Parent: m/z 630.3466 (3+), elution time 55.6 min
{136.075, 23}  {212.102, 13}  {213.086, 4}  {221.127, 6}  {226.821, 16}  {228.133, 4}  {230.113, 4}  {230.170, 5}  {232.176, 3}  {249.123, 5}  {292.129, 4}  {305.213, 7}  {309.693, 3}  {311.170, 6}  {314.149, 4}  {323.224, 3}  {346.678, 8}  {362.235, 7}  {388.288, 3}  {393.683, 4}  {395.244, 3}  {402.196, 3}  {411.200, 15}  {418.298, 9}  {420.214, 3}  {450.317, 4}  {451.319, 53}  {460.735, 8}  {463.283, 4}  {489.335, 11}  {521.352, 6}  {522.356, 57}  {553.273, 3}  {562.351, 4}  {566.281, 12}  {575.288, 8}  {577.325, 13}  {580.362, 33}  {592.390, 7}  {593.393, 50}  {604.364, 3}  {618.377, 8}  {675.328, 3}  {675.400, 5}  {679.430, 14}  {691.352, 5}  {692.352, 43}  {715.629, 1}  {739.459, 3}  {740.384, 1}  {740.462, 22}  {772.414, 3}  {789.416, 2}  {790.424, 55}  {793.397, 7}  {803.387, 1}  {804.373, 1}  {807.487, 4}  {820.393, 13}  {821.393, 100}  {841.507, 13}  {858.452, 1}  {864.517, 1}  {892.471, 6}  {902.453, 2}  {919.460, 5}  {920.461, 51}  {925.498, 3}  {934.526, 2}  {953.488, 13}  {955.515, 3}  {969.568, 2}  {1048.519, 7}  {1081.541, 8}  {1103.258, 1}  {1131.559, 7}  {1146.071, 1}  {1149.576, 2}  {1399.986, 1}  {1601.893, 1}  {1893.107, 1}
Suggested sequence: [TMTpro]-GTNDEVQTFAAK[TMTpro]
Posterior probability: 99%
Elemental formula: C70[13C]14H135N17[15N]4O27
Calculated monoisotopic mass: 1888.0187 Da
Backbone bonds with an ion: 11 of 11
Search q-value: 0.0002
Protein's organism: Bdellovibrio bacteriovorus
Precursor neutral mass: 1888.018 Da
Residues the ladder does not order: none
What each peak is: 451.32 y(1), 522.36 y(2), 593.39 y(3), 740.46 y(4), 841.51 y(5), 969.57 y(6), 362.24 b(1), 463.28 b(2), 577.33 b(3), 692.35 b(4), 821.39 b(5), 920.46 b(6), 1048.52 b(7), 1149.58 b(8), 675.33 b(4)-NH3, 803.39 b(5)-H2O, 804.37 b(5)-NH3, 902.45 b(6)-H2O, 1131.56 b(8)-H2O, 793.40 a(5), 892.47 a(6), 212.10 int(QT-H2O), 221.13 int(TF-CO), 228.13 int(VQ), 230.11 int(QT), 249.12 int(TF), 305.21 intact tag

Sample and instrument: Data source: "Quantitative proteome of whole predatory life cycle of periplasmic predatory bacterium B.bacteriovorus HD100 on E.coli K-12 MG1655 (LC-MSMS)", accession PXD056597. Organism: Bdellovibrio bacteriovorus HD100. Conditions of this sample: strain: HD100 and K-12 MG1655; material: cell pellet; genotype: wild type; medium: Ca/HEPES buffer. Proteins were subjected to digestion with trypsin. Acquisition instrument: Orbitrap Fusion Lumos.